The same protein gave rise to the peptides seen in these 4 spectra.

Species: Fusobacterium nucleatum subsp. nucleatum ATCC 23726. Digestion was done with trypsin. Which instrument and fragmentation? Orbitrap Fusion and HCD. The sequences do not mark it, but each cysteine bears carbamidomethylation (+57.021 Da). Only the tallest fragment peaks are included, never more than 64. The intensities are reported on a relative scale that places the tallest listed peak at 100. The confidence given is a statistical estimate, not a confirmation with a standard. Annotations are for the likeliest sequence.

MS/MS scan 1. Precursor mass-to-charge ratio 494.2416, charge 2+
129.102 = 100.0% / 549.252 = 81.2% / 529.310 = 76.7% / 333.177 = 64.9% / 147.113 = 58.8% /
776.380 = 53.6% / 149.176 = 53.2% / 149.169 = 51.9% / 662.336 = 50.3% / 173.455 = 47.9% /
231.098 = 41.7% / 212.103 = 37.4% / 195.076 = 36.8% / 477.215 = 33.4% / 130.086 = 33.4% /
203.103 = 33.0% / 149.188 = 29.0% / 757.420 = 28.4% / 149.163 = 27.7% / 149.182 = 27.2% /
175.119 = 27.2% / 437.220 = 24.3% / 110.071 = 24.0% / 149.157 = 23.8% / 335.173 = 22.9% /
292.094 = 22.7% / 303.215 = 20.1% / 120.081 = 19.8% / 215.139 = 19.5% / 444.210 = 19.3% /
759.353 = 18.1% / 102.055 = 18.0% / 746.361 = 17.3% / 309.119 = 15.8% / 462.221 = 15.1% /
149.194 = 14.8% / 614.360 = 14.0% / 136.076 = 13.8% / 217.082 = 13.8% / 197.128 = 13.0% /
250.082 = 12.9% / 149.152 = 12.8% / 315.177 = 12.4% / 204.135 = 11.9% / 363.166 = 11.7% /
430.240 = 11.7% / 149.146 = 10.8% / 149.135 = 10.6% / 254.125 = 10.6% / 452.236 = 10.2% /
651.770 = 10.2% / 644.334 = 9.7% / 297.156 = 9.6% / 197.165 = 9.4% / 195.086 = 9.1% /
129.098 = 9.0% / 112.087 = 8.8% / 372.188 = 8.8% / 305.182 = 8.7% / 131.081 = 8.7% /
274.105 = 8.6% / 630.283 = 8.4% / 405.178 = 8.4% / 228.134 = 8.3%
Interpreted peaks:
147.113 → y1
333.177 → y3
462.221 → y4
549.252 → y5
662.336 → y6
776.380 → y7
437.220 → y8²⁺
212.103 → b2
129.102 → y1-H2O
130.086 → y1-NH3
444.210 → y4-H2O
759.353 → y7-NH3
195.076 → b2-NH3
309.119 → b3-NH3
274.105 → internal SEG
102.055 → imm E
Possible peptides:
1) NPNLSEGEK (prob. 99%)

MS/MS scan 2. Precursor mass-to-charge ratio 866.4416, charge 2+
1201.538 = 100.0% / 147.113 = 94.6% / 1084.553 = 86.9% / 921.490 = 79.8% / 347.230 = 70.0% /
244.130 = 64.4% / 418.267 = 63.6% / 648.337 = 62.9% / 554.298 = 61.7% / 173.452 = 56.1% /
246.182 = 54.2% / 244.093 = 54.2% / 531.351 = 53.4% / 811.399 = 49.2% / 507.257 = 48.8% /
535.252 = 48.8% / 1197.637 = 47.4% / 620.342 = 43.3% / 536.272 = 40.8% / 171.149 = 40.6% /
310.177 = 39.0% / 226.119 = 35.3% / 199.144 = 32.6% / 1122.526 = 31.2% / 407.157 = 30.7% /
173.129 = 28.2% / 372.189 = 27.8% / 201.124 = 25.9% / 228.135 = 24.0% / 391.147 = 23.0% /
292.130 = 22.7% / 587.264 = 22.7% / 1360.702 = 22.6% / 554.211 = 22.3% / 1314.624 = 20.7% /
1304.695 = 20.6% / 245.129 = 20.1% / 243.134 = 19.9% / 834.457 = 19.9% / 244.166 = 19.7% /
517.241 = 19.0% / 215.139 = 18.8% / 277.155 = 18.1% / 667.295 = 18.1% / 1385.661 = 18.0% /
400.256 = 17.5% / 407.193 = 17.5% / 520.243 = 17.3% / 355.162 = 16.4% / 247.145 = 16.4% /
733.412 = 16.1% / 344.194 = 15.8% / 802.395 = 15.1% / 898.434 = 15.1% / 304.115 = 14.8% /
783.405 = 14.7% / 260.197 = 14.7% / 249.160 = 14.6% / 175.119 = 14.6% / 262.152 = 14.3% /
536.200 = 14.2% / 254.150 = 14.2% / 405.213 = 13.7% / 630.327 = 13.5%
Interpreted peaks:
147.113 → y1
246.182 → y2
347.230 → y3
418.267 → y4
531.351 → y5
733.412 → y7
834.457 → y8
921.490 → y9
1084.553 → y10
1197.637 → y11
1360.702 → y12
802.395 → y15²⁺
244.130 → b2
372.189 → b4
535.252 → b5
648.337 → b6
811.399 → b7
898.434 → b8
1201.538 → b11
1314.624 → b12
1385.661 → b13
400.256 → y4-H2O
226.119 → b2-H2O
355.162 → b4-NH3
517.241 → b5-H2O
630.327 → b6-H2O
344.194 → a4
507.257 → a5
620.342 → a6
783.405 → a7
173.129 → internal TV-CO
201.124 → internal TV
244.093 → internal DGA
249.160 → internal YL-CO
277.155 → internal YL
292.130 → internal GAY
304.115 → internal TSD
391.147 → internal STSD
405.213 → internal GAYL
407.157 → internal DGAY
Possible peptides:
1) KDGAYLYSTSDIATVK (prob. 99%)

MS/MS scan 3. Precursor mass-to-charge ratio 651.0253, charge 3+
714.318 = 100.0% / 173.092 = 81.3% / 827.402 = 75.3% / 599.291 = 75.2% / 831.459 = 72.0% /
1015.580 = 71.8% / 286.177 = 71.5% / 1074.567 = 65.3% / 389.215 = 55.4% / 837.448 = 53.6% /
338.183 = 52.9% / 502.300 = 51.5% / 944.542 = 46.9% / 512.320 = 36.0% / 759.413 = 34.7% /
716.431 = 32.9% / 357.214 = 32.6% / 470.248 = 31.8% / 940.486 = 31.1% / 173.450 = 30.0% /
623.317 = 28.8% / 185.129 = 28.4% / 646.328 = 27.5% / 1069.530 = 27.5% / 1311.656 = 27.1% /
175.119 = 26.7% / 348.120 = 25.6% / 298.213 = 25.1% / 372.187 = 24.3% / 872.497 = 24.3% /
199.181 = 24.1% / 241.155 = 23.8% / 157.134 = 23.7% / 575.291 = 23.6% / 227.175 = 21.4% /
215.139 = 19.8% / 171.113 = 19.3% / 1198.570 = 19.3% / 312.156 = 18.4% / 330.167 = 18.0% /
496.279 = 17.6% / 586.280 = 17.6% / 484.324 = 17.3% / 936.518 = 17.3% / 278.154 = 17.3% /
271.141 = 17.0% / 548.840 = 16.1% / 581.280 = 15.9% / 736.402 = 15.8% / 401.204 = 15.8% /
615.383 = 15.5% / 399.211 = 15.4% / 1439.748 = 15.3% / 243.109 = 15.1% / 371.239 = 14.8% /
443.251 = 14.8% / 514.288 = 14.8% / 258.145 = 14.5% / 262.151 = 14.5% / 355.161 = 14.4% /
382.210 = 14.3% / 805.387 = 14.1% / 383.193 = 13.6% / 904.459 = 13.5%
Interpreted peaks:
175.119 → y1
262.151 → y2
399.211 → y3
470.248 → y4
599.291 → y5
714.318 → y6
827.402 → y7
940.486 → y8
1069.530 → y9
1198.570 → y10
1311.656 → y11
1439.748 → y12
512.320 → b5
581.280 → y5-H2O
382.210 → b4-NH3
484.324 → a5
271.141 → internal GNV
Possible peptides:
1) KGNVIKLEELLDEAHSR (prob. 99%)
Apparently also in the isolation window: TAIAIDTIINQK, 2+, precursor 650.88. Ions: b2 173.092, b3 286.177, b4 357.214, y3 389.215, y4 502.300, y5 615.383, y6 716.431, y7 831.459, y8 944.542, y9 1015.580

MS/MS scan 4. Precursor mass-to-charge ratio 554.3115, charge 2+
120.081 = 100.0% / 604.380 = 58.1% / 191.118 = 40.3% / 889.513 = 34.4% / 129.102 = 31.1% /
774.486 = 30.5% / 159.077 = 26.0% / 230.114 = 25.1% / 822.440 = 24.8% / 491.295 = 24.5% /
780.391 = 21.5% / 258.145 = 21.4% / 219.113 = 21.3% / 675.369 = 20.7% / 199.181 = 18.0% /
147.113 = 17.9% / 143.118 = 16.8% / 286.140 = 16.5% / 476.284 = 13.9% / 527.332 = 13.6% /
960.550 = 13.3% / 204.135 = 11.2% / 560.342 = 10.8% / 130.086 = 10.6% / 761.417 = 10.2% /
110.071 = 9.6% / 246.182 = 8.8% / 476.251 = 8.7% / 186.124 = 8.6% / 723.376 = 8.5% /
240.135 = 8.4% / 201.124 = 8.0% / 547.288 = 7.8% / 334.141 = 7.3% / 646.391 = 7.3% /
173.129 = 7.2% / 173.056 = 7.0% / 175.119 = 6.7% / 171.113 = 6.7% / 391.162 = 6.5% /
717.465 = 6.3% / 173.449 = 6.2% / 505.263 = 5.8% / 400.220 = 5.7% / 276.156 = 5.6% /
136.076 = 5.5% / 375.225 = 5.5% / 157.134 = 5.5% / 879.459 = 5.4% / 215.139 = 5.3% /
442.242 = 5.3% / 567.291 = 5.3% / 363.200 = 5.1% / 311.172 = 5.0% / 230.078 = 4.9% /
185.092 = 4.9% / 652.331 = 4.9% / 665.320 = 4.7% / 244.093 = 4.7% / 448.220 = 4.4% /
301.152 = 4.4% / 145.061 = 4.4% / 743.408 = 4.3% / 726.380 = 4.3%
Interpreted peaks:
147.113 → y1
491.295 → y4
604.380 → y5
717.465 → y6
774.486 → y7
889.513 → y8
960.550 → y9
219.113 → b2
334.141 → b3
391.162 → b4
129.102 → y1-H2O
130.086 → y1-NH3
191.118 → a2
143.118 → internal GI-CO
145.061 → internal DG-CO
171.113 → internal GI
173.056 → internal DG
173.129 → internal LS-CO
201.124 → internal LS
244.093 → internal ADG
286.140 → internal DGI
120.081 → imm F
Possible peptides:
1) FADGILSTRK (prob. 99%)
Apparently also in the isolation window: TGAVGAFSGDVK, 2+, precursor 554.79. Ions: b2 159.077, b3 230.114, y2 246.182, y5 505.263, y6 652.331, y8 780.391, y9 879.459

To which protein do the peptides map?
Arginine--tRNA ligase (argS, Q8RG14).

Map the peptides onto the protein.
KDGAYLYSTSDIATVK (303-318), FADGILSTRK (367-376), KGNVIKLEELLDEAHSR (376-392), NPNLSEGEK (401-409).

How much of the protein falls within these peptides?
They cover 51 of 569 residues (9%).